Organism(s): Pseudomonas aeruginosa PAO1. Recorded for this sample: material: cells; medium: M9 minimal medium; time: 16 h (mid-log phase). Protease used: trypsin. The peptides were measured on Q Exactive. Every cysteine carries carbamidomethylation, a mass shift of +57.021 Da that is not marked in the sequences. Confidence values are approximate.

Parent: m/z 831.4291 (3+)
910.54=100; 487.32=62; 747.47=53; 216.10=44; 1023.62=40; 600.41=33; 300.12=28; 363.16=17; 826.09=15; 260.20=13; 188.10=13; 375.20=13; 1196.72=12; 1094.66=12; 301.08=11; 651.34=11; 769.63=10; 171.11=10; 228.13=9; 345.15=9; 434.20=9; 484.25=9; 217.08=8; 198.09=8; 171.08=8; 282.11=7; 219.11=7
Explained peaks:
910.54: y8
487.32: y5
747.47: y7
216.10: b2
1023.62: y9
600.41: y6
363.16: b3
260.20: y2
188.10: a2
375.20: internal FIGG
1094.66: y10
171.11: internal GL
228.13: internal IGG
345.15: b3-H2O
434.20: b4
217.08: internal SE
198.09: b2-H2O
219.11: internal FA
Assignment: NTFAGEGYAGLSETALYFIGGIIK
Reliability: 0.90
Formula: C116H174N26O35 | Calculated monoisotopic mass: 2491.2635 Da | Matched intensity: 81% | Protein: Glutamine synthetase (glnA, Q9HU65) | Species: Pseudomonas aeruginosa | Order not shown by the fragments: N1-T2, G5-T14, G20-I22, I23-K24